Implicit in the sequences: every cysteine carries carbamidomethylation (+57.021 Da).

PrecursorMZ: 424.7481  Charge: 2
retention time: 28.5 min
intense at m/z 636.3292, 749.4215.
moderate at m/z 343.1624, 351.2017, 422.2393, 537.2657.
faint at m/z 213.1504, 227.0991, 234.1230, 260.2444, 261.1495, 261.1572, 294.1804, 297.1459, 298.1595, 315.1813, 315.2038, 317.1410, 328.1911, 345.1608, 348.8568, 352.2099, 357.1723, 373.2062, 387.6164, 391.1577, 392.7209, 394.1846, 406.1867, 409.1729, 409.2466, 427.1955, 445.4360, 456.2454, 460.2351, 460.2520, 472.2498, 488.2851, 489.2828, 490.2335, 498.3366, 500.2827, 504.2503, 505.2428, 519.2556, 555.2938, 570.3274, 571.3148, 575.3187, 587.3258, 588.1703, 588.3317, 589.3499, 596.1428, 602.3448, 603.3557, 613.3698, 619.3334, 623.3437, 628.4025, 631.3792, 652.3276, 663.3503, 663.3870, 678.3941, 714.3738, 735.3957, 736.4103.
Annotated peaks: y2 +FK (294.18) | y3 +G (351.20) | y4 +A (422.24) | y5 +D (537.27) | y6 +V (636.33) | y7 +L (749.42) | y5-H2O (519.26) | b4-H2O (409.25) | internal VDAG (343.16) | internal DAGF (391.16)
First choice: VLVDAGFK
Posterior probability: 0.99
PTMs: none
Calculated mass: 847.4804 Da
Precursor error: +1.5 ppm
Backbone bonds with an ion: 6 of 7
Observed mass: 847.482 Da
Order taken from the database: F7-K8

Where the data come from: Taxonomy: Caulobacter vibrioides NA1000. Sample conditions: strain: NA1000; medium: PYE. Protease used: trypsin. The spectra were recorded on timsTOF Pro.